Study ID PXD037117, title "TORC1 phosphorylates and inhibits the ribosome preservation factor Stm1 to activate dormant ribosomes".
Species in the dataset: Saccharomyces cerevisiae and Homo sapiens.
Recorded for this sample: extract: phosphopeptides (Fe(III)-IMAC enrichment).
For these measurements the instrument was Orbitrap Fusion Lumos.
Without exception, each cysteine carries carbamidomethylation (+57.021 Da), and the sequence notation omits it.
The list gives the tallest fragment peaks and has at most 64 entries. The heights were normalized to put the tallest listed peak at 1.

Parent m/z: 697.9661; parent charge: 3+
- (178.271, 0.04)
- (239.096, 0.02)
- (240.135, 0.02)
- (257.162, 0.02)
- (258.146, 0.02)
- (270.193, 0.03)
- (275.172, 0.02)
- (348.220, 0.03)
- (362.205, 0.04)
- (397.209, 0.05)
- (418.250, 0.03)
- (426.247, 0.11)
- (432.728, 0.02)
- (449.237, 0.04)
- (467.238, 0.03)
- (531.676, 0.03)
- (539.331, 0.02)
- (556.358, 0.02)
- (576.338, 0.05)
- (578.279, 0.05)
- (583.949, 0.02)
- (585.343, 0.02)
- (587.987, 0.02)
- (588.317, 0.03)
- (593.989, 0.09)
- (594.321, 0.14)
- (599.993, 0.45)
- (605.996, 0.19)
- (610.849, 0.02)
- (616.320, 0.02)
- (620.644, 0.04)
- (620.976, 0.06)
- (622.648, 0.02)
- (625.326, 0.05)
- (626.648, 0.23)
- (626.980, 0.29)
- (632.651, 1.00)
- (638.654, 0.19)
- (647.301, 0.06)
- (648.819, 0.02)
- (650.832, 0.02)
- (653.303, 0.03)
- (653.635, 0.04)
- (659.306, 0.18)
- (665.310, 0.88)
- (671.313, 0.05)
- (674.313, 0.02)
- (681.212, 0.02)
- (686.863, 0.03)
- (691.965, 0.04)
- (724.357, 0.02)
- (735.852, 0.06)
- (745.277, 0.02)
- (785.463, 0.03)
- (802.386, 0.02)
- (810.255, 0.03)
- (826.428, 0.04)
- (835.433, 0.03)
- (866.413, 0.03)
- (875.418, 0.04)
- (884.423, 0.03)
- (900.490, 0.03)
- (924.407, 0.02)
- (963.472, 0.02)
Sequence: RLSS[Phospho]LRAS[Phospho]TSKS[Phospho]ESSQK
Certainty: uncertain, 60%
Other contenders: RLS[Phospho]SLRAS[Phospho]TSKS[Phospho]ESSQK (outside chance, 25%)
Measured neutral mass: 2090.876 Da
Marked peaks, taking the likeliest candidate: y2+ +QK = 275.172; y3+ +S = 362.205; y4+ +S = 449.237; y5+ +E = 578.279; y6+ +S[Phospho] = 745.277; b2+ +RL = 270.193; b6++ = 397.209; b7++ +A = 432.728; b11++ = 674.313; y2-H2O+ = 257.162; y2-NH3+ = 258.146; y6-H3PO4+ = 647.301; y9-H3PO4+ = 963.472; y13-H3PO4++ = 735.852; b4-H3PO4+ = 426.247; b5-H3PO4+ = 539.331; b6-H3PO4++ = 348.220; b8-H3PO4++ = 467.238; b11-H3PO4++ = 625.326; b16-H3PO4++ = 924.407; precursor-H3PO4+++ = 665.310; precursor-H2O+++ = 691.965